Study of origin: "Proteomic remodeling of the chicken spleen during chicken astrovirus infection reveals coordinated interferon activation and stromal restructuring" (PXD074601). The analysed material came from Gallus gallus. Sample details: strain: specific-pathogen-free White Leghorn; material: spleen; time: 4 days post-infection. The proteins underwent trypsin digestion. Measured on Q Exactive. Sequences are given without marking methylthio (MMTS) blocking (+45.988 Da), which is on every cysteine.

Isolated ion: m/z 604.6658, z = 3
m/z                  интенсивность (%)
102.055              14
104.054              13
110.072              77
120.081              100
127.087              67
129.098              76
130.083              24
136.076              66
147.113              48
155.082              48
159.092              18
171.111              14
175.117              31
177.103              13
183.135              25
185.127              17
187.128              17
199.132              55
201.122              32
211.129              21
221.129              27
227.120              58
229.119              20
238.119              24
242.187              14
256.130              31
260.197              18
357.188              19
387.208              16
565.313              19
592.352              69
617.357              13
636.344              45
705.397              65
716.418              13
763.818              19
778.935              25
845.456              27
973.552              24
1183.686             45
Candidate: GPTFPEPLKEVEDLLK (prob. 0.99)
Formula: C84H134N18O26 | Monoisotopic mass: 1810.9717 Da | Precursor mass error: +2.2 ppm | Matched intensity: 51% | Backbone bonds with an ion: 10 of 15 | Order not shown by the fragments: G1-P2, P5-E6, P7-L8, E12-L14
Peak annotations: 147.11 = y1 +K; 260.20 = y2 +L; 617.36 = y5 +EDL; 716.42 = y6 +V; 845.46 = y7 +E; 973.55 = y8 +K; 1183.69 = y10 +PL; 592.35 = y10 2+; 705.40 = y12 2+ +PE; 778.94 = y13 2+ +F; 155.08 = b2 +GP; 256.13 = b3 +T; 242.19 = y2-H2O; 238.12 = b3-H2O; 127.09 = a2; 201.12 = internal-EV-CO; 229.12 = internal-EV; 102.06 = Imm-E; 120.08 = Imm-F